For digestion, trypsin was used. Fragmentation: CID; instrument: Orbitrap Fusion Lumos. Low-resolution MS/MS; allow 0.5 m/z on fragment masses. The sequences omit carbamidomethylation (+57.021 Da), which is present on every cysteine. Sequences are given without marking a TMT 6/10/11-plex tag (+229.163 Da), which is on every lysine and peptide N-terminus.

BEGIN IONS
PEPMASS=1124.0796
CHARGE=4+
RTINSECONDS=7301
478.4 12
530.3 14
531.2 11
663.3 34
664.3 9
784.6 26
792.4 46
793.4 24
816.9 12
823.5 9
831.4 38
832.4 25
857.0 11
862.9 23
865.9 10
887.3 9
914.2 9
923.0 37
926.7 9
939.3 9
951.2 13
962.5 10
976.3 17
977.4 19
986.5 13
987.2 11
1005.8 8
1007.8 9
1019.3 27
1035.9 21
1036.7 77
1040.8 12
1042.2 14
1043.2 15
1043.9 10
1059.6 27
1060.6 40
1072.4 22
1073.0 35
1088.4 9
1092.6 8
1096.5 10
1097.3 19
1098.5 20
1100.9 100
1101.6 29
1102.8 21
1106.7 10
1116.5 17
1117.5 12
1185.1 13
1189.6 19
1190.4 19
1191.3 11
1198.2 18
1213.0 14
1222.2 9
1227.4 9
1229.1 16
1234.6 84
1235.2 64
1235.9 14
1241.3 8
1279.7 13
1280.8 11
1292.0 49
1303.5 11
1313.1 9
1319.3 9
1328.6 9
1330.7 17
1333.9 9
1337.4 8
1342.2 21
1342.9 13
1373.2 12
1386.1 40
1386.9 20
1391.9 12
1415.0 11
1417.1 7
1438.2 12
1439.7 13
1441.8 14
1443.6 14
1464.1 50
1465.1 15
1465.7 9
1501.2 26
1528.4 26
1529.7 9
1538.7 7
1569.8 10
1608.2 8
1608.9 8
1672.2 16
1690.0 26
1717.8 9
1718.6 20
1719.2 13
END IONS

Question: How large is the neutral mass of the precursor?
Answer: Multiplying (m/z − 1.00728) by 4 gives a neutral mass of 4492.289 Da.

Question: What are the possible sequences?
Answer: YGGQPVPNFPSKLQVEPAVDTSGVQCYGPGIEGQGVFR (very high, 99%)

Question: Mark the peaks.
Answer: 478.4 = y4, 663.3 = y6, 664.3 = y6 M+1, 784.6 = y14 2+, 792.4 = y7, 793.4 = y7 M+1, 831.4 = b6, 832.4 = b6 M+1, 962.5 = y9, 986.5 = b14 2+, 1005.8 = y19-NH3 2+, 1059.6 = y10, 1100.9 = b16 2+, 1116.5 = y11, 1117.5 = y11 M+1, 1189.6 = b9, 1234.6 = b19 2+, 1279.7 = y12, 1280.8 = y12 M+1, 1292.0 = b20 2+, 1342.2 = b21 2+, 1386.1 = b22 2+, 1439.7 = y13, 1464.1 = b24 2+, 1608.2 = b26 2+

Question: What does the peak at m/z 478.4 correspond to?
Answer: Ion: y4. m/z: 478.4. Corresponds to the last 4 residues (GVFR), charge 1+.

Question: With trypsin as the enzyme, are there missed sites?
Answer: It contains 1, located after K12.

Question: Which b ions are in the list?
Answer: b6, b9, b14, b16, b19, b20, b21, b22, b24 and b26.

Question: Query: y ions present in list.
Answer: y4, y6, y7, y9, y10, y11, y12, y13 and y14.